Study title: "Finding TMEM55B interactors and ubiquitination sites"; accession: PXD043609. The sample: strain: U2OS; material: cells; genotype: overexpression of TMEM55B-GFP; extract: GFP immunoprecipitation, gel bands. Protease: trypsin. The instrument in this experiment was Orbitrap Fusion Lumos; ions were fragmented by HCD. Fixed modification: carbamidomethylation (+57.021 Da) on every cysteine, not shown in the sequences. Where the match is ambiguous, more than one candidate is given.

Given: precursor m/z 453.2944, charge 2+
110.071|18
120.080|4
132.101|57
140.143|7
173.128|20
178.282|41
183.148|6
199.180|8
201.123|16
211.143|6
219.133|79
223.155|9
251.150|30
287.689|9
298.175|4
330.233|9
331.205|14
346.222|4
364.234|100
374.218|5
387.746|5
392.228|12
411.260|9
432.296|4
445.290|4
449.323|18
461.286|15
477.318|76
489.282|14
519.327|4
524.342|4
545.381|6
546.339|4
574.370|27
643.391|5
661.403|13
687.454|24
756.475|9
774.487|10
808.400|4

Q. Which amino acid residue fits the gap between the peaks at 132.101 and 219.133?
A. Difference 87.032, in line with serine (S) (residue mass 87.032).

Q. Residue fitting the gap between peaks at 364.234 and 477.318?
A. Gap 113.084: leucine or isoleucine (L/I), residue mass 113.084.

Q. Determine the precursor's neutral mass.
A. 904.574 Da [(m/z − 1.00728) × 2].

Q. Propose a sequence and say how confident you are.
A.
1. LLHLPLSL [confident]

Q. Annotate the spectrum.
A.
364.234 → b_3
219.133 → y_2
477.318 → b_4
132.101 → y_1
251.150 → internal LH
574.370 → b_5
687.454 → b_6
449.323 → a_4
110.071 → immonium H
201.123 → y_2-H2O
461.286 → internal LHLP
331.205 → y_6-H2O^2+
661.403 → y_6-H2O
774.487 → b_7
287.689 → b_5^2+
223.155 → internal LH-CO
411.260 → y_4-H2O
756.475 → b_7-H2O
199.180 → a_2
211.143 → internal LP
183.148 → internal LP-CO
387.746 → b_7^2+
346.222 → b_3-H2O
298.175 → internal PLS
524.342 → y_5-H2O